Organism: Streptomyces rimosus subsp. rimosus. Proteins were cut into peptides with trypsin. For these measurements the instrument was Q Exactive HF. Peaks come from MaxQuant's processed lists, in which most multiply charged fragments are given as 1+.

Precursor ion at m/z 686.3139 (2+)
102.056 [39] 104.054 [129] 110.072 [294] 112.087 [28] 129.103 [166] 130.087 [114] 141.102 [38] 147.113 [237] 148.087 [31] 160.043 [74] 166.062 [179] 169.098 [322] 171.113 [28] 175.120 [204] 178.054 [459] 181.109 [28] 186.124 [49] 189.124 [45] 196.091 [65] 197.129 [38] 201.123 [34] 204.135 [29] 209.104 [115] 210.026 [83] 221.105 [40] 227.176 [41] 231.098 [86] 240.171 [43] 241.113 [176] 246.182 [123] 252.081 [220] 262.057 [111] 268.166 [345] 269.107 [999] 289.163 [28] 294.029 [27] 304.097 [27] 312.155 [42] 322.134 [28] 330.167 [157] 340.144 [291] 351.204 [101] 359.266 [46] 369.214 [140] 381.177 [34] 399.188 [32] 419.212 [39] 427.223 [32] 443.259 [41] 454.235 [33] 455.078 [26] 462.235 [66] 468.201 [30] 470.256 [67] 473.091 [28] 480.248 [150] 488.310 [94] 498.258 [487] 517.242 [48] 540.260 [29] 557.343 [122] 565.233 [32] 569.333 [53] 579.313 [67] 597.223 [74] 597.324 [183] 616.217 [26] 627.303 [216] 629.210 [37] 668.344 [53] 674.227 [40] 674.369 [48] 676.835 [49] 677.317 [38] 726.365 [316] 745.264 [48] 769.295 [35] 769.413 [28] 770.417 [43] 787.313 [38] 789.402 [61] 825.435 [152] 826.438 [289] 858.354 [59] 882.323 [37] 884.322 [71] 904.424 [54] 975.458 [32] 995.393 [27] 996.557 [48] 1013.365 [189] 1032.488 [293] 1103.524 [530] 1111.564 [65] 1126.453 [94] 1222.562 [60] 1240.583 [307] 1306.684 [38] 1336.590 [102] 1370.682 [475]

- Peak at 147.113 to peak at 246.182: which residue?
  A residue mass of 99.068, that of valine (V), matches the observed gap of 99.069.

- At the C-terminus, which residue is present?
  Lysine (K).

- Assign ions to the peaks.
  immonium E (102.056), immonium M (104.054), immonium H (110.072), y1-H2O (129.103), y1-NH3 (130.087), y1 (147.113), a2 (241.113), y2 (246.182), b2 (269.107), b3-H2O (322.134), b3 (340.144), y3 (359.266), b5 (468.201), y4 (488.310), y6 (674.369), parent-H2O(2+) (677.317), b8 (769.295), y7 (789.402), b9 (884.322), y8 (904.424), y9 (975.458), b10 (1013.365), y10 (1032.488), y11 (1103.524), b11 (1126.453), y12-H2O (1222.562), y12 (1240.583)

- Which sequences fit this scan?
  MHAGADDADELVK, 99%

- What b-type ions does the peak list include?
  b2, b3, b5, b8, b9, b10 and b11.